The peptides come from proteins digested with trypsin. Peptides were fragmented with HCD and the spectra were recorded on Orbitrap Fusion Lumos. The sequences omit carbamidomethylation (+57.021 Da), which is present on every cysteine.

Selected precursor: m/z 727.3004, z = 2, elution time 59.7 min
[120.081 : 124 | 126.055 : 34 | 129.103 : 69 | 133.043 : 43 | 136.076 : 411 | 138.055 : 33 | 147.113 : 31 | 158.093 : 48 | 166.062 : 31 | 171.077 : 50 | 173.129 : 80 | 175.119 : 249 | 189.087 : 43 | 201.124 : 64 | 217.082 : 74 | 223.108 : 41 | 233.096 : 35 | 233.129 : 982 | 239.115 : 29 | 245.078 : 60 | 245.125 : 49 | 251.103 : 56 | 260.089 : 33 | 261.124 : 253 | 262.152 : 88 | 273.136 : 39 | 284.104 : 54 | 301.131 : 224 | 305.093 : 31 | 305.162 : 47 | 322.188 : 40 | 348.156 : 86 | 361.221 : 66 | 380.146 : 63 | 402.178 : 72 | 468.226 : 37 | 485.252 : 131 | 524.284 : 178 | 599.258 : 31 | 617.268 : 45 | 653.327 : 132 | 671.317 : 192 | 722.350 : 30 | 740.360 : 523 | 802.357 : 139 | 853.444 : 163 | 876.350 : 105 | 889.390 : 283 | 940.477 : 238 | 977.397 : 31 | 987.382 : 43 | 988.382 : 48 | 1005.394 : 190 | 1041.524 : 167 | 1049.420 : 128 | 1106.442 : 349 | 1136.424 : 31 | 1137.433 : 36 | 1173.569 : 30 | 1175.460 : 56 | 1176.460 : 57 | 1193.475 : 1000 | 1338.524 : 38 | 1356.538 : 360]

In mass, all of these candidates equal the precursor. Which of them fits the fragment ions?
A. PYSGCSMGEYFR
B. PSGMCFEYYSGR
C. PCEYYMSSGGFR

A, peptide PYSGCSMGEYFR.

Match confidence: 99%
Labelled peaks:
mz,ion
120.081,immonium F
133.043,immonium C(cam)
136.076,immonium Y
158.093,y1-NH3
175.119,y1
223.108,YS-CO internal
233.129,a2
251.103,YS internal
261.124,b2
305.093,SGC internal
305.162,y2-NH3
322.188,y2
348.156,b3
468.226,y3-NH3
485.252,y3
671.317,y5
802.357,y6
889.390,y7
1049.420,y8
1106.442,y9
1175.460,y10-H2O
1176.460,y10-H2O isotope
1193.475,y10
1338.524,y11-H2O
1356.538,y11